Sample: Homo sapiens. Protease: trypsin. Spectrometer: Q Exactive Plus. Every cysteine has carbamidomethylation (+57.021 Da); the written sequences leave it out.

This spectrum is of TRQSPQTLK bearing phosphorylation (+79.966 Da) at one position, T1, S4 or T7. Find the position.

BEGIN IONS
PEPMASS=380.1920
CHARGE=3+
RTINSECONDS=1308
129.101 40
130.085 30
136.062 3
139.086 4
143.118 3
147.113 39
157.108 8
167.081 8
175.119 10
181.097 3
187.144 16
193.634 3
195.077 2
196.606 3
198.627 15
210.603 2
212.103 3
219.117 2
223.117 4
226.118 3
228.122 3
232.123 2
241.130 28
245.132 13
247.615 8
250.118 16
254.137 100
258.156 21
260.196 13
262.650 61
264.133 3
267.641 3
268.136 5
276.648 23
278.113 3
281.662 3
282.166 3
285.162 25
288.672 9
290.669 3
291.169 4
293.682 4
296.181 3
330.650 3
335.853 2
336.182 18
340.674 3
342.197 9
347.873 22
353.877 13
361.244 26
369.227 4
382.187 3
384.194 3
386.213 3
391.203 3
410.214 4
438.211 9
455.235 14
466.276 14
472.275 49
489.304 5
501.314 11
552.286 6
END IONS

The modification is placed on S4, which gives TRQS[Phospho]PQTLK. Agreement with b2 at 258.156 and b3 at 386.213 is found for S4 but not for T1. The observation of y5++ at 293.682, y3 at 361.244 and y4 at 489.304 is consistent with S4 and inconsistent with T7.

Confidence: secure, 99%
Identified fragments: {"472.275": "y4-NH3", "129.101": "y1-H2O", "147.113": "y1", "130.085": "y1-NH3", "241.130": "b2-NH3", "361.244": "y3", "276.648": "b5-H3PO4++", "258.156": "b2", "455.235": "b4-H3PO4", "260.196": "y2", "552.286": "b5-H3PO4", "489.304": "y4", "293.682": "y5++", "386.213": "b3", "228.122": "b4-H3PO4++", "340.674": "b6-H3PO4++", "391.203": "b7-H3PO4++"}